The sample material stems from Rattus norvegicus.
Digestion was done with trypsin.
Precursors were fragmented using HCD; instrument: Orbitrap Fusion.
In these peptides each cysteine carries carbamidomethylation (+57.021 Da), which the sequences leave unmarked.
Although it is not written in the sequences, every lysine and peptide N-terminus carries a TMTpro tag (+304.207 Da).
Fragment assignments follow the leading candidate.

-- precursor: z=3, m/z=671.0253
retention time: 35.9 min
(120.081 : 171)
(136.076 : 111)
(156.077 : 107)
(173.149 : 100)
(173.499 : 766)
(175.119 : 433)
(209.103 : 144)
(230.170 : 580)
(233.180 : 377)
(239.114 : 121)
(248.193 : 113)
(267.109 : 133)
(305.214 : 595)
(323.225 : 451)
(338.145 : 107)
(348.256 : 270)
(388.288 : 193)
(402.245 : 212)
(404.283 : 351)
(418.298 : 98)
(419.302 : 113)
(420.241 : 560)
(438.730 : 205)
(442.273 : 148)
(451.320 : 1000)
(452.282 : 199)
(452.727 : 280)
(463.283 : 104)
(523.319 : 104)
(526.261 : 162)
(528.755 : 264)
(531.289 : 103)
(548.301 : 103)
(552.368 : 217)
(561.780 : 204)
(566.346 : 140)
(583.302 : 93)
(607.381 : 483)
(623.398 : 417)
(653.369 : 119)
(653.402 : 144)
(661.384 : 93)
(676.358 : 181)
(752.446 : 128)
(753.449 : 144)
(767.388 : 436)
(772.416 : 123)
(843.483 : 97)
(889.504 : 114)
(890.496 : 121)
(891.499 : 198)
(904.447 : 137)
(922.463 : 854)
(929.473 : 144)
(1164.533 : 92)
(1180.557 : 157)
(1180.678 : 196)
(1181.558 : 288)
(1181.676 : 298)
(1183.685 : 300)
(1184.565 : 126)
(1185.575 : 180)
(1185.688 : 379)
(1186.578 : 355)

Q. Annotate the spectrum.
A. 451.320 y1 +K, 552.368 y2 +T, 623.398 y3 +A, 752.446 y4 +E, 889.504 y5 +H, 452.282 b1 +F, 523.319 b2 +A, 767.388 b4 +ED, 904.447 b5 +H, 452.727 b5++, 526.261 b6++ +F, 561.780 b7++ +A, 338.145 internal-AHE, 120.081 Imm-F, 305.214 tag ion

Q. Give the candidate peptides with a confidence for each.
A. FAEDHFAHEATK (very strong)

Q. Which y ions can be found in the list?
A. y1, y2, y3, y4 and y5.

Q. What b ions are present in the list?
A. b1, b2, b4, b5, b6 and b7.